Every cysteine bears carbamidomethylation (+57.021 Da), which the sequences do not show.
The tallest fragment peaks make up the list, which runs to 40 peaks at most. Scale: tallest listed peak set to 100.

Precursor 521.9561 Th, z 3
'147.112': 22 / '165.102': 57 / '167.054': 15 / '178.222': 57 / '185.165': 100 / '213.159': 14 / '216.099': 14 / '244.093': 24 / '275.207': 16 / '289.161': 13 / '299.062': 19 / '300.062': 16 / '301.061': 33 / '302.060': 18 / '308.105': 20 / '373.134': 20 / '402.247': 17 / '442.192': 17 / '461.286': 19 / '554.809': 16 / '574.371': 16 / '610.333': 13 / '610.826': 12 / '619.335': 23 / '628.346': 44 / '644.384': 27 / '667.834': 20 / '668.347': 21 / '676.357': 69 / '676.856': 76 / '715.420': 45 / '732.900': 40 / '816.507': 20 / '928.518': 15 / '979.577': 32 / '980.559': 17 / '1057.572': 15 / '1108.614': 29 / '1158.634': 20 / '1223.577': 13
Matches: {"VINEEYK[GG]IWKK": 0.99}
Modified residues: a diglycine remnant of ubiquitin on K7 | Formula: C73H114N18O20 | Theoretical neutral mass: 1562.8457 Da | Share of listed intensity explained: 54% | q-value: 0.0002 | Observed mass: 1562.846 Da | Residues the ladder does not order: none
Ion assignments:
y1	147.112
a2	185.165
b2	213.159
NE-CO internal	216.099
NE internal	244.093
y2	275.207
NEE internal	373.134
y3	461.286
y7(2+)	554.809
y4	574.371
y8-H2O(2+)	610.333
y8-NH3(2+)	610.826
y8(2+)	619.335
y9-NH3(2+)	667.834
y9(2+)	676.357
y9(2+) isotope	676.856
y10(2+)	732.900
y5	816.507
y6	979.577
y7	1108.614

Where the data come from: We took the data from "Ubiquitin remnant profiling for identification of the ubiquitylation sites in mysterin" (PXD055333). Species sampled: Homo sapiens. Conditions of this sample: strain: HEK293T; material: cells; genotype: mysterin RING finger and RZ finger mutant (H4014N/H4509A) overexpression; extract: K-ε-GG ubiquitin remnant peptide enrichment. Digestion enzyme: trypsin. The instrument was Orbitrap Fusion Lumos, and the fragmentation method was HCD.